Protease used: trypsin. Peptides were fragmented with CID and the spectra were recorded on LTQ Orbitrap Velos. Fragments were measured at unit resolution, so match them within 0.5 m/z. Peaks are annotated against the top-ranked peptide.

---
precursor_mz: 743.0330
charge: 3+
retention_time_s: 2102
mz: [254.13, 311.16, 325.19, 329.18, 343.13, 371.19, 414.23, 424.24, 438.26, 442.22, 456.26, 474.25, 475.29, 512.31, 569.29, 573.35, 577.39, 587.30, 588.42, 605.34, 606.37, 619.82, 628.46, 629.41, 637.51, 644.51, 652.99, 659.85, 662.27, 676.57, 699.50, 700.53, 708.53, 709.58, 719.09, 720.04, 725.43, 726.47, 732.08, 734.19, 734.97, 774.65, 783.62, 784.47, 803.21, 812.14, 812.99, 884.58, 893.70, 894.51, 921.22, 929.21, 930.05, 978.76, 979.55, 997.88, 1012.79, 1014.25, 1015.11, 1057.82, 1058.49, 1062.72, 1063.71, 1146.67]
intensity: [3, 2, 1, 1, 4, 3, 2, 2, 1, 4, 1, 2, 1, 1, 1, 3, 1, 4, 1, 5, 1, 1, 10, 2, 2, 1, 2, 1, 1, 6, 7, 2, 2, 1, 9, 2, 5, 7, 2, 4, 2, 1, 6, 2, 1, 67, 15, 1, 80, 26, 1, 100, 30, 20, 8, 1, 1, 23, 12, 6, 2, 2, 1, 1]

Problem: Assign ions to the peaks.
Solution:
573.35	y11^2
637.51	y12^2
783.62	y14^2
812.14	y15^2
893.70	y16^2
929.21	y17^2
978.76	y18^2
1014.25	y19^2
676.57	y19^3
1057.82	y20^2
371.19	b4
442.22	b5
605.34	b6
628.46	y12-18^2
254.13	b3-18
587.30	b6-18
414.23	a5
719.09	y13^2 or b14^2
588.42	b6-18 iso1
606.37	b6 iso1

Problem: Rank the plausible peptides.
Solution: LSAVAYGEYQPVASNDTKEGK (0.99)

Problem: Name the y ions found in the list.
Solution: y11, y12, y14, y15, y16, y17, y18, y19 and y20.

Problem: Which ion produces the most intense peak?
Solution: The peak at m/z 929.21 comes from y17^2, that is, the last 17 residues (AYGEYQPVASNDTKEGK), charge 2+.

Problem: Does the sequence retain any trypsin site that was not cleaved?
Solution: 1 skipped, after K18.

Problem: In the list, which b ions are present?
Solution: b4, b5 and b6.